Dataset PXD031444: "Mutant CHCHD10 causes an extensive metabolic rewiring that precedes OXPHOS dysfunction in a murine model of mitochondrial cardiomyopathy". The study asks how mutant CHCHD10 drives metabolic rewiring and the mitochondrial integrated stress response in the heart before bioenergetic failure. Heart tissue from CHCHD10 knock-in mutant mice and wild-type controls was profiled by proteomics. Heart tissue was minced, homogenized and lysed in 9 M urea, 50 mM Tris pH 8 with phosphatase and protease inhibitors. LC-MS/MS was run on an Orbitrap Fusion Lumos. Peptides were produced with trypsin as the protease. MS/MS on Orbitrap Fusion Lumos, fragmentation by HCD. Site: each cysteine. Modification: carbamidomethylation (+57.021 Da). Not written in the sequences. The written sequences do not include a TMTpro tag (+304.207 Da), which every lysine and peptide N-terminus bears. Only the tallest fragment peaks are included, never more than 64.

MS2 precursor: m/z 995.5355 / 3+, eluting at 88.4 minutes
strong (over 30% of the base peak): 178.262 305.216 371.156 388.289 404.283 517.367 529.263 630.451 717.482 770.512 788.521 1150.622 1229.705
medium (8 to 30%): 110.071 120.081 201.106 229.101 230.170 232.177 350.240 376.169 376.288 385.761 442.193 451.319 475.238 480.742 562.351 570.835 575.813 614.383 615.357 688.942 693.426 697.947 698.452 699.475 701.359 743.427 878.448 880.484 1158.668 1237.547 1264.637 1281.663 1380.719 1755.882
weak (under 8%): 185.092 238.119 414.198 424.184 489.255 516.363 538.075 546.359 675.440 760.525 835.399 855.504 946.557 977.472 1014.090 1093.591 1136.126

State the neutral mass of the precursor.
The expression (m/z − 1.00728) × 3 evaluates to 2983.585 Da.

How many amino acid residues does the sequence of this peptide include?
A total of 22 residues.

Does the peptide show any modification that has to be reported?
No, none.

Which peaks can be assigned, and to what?
mz,ion
110.07,immonium H
120.08,immonium F
185.09,int PS
201.11,int PM-28
229.10,int PM
305.22,whole tag
371.16,int PSAD
376.17,int PMF
376.29,a1
404.28,b1
442.19,int PSADA
475.24,int PMFV
489.26,y5-17^2
517.37,b2
562.35,int EK
575.81,y7^2
614.38,y2
630.45,b3
699.48,b4-18
717.48,b4
743.43,y3
760.53,a5
770.51,b5-18
788.52,b5
878.45,y12^2
880.48,y4
1093.59,y6
1150.62,y7
1158.67,b9
1229.71,b10
1264.64,y8-17
1281.66,y8
1380.72,y9
1755.88,y12

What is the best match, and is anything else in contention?
- VIISAPSADAPMFVMGVNHEKY: 99%